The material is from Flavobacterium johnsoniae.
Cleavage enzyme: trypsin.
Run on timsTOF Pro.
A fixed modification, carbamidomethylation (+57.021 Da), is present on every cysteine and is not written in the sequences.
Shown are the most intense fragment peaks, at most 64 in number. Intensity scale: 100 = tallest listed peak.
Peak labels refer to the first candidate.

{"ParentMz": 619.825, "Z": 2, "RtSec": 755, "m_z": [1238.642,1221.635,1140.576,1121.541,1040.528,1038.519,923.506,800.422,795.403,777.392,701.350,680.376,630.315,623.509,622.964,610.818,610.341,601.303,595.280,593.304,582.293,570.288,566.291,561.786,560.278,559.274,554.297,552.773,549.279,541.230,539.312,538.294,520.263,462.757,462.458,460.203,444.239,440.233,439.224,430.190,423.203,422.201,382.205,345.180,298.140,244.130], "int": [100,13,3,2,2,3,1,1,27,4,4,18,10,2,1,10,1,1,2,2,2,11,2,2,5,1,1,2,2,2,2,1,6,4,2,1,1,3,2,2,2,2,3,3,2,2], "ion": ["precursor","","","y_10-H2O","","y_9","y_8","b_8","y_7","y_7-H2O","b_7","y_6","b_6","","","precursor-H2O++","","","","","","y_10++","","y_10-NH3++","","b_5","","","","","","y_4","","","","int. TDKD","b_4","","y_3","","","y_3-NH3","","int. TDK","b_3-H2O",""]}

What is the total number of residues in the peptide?
Residues: 11.

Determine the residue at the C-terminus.
Arginine [R].

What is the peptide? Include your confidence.
VTDKDAAVYTR
P(correct): 99%

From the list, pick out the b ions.
b4, b5, b6, b7 and b8.

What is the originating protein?
Cystathionine beta-synthase (SAMN05444388_11363, A0A1M5U9R4), residues 254 to 264 (not unique: other genes encoding it, 1).

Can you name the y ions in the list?
y3, y4, y6, y7, y8, y9 and y10.